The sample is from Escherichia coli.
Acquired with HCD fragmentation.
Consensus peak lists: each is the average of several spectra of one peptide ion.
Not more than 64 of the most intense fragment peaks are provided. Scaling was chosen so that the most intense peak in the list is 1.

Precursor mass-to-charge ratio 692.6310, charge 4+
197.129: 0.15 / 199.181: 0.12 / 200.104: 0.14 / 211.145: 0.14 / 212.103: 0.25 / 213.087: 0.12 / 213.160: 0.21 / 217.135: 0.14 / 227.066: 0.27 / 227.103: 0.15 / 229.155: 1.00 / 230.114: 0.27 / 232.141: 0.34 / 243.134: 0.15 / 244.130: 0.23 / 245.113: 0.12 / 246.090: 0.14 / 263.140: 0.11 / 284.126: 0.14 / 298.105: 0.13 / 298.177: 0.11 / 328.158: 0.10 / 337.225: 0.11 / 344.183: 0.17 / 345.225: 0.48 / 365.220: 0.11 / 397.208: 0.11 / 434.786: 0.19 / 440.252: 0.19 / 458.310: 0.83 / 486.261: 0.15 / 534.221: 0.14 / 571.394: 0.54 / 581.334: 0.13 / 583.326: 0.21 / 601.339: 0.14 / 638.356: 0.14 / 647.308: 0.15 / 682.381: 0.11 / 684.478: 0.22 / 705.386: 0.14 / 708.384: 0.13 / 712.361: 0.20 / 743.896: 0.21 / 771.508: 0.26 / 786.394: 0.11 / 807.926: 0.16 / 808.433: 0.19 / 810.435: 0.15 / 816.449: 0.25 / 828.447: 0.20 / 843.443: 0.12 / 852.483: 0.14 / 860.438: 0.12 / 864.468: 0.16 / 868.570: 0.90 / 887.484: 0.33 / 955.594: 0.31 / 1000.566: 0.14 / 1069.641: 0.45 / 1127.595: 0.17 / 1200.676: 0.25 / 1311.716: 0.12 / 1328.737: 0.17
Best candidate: VIDGTLTQLGELAQQMNSPSLIIIGR 0.99
Elemental formula: C120H207N33O39S; Backbone bonds with an ion: 16 of 25; From protein: Siroheme synthase (cysG, P0AEA8); Protein positions: 418-443; Species: Escherichia coli; Order not fixed by the main ion series: V1-I2, D3-T5, L6-Q8, L9-E11, L12-A13, G25-R26
Fragment assignments: 200.104 = internal AQ | 212.103 = internal TQ-H2O | 213.160 = b2 | 230.114 = internal TQ | 232.141 = y2 | 243.134 = internal EL | 246.090 = internal MN | 298.177 = internal PSL | 328.158 = internal AQQ | 345.225 = y3 | 434.786 = y8^2 | 458.310 = y4 | 486.261 = b5 | 571.394 = y5 | 581.334 = b6-H2O | 682.381 = b7-H2O | 684.478 = y6 | 771.508 = y7 | 810.435 = b8-H2O | 828.447 = b8 | 868.570 = y8 | 955.594 = y9 | 1069.641 = y10 | 1127.595 = b11 | 1200.676 = y11 | 1311.716 = b13 | 1328.737 = y12